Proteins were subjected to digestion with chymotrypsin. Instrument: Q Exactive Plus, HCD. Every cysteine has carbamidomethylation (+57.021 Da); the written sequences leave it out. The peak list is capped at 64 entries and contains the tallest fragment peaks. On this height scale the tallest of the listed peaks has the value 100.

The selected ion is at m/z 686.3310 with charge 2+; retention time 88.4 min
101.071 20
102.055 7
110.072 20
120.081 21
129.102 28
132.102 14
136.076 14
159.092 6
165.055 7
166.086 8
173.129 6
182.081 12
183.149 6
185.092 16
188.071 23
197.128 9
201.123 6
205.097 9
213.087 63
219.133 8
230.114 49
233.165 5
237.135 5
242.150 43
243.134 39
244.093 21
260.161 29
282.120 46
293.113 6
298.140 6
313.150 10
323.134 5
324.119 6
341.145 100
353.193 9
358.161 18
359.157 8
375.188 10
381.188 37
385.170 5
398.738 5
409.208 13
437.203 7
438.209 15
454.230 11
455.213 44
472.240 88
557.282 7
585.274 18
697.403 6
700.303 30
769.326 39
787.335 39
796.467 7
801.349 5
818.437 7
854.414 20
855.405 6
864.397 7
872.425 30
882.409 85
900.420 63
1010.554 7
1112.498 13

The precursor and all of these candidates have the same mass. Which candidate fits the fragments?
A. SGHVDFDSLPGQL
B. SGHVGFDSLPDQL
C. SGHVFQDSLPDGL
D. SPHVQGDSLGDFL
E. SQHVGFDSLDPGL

B fits best. b and y ions matched: 5 for A, 12 for B, 3 for C, 2 for D and 1 for E.

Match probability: 99%
Peak labels: internal-PDQ (341.145), y4 (472.240), b9-H2O (882.409), b9 (900.420), internal-PD (213.087), b3 (282.120), y4-NH3 (455.213), y2-H2O (242.150), b8 (787.335), y2-NH3 (243.134), b8-H2O (769.326), b4 (381.188), b7 (700.303), a9 (872.425), y2 (260.161), imm. F (120.081), internal-DQ (244.093), imm. Q (101.071), imm. H (110.072), y3-NH3 (358.161), b6 (585.274), internal-PD-CO (185.092), b5 (438.209), y1 (132.102), b11 (1112.498), y4-H2O (454.230), y3 (375.188), internal-GF (205.097), a4 (353.193), a6 (557.282), internal-SL (201.123), internal-SL-CO (173.129), internal-HV (237.135), b8-H2O++ (385.170)